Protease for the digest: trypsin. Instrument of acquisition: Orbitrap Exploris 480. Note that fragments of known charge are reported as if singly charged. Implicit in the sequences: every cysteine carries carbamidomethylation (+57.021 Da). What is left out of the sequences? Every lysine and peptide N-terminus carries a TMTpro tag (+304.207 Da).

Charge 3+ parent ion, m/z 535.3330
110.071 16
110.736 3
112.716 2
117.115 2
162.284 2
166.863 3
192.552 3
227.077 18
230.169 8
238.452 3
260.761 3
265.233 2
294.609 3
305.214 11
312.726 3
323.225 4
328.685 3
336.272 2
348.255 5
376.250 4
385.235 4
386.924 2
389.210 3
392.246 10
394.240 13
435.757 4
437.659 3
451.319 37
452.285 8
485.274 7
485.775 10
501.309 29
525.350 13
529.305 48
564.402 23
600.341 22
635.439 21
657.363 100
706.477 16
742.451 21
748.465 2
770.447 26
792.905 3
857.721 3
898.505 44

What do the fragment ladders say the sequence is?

The neutral mass is 1602.977 Da for the 3+ precursor at m/z 535.3330.

The y-ion series, read from the C-terminus, with a start of 19.018 (water plus a proton):
y1 451.319: +432.301 = K(+304.21)
y2 564.402: +113.083 = L/I
y3 635.439: +71.037 = A
y4 706.477: +71.038 = A
Last y ion to MH+: 897.51 = an unassigned stretch

The b ions, taken from the N-terminus, build up from a proton (1.007):
b1 392.246: +391.239 = S with the terminal +304.21
b2 529.305: +137.059 = H
b3 600.341: +71.036 = A
b4 657.363: +57.022 = G
b5 770.447: +113.084 = L/I
b6 898.505: +128.058 = Q

The spectrum matches SHAGLQAALK, whose calculated mass is 1602.970 Da. The masses do not tell L from I, so that choice is not read from the ladders.

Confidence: 99%
Ion assignments: 110.071 = H immonium | 305.214 = whole tag | 392.246 = b1+ | 451.319 = y1+ | 485.274 = b7++ | 501.309 = a2+ | 529.305 = b2+ | 564.402 = y2+ | 600.341 = b3+ | 635.439 = y3+ | 657.363 = b4+ | 706.477 = y4+ | 742.451 = a5+ | 770.447 = b5+ | 898.505 = b6+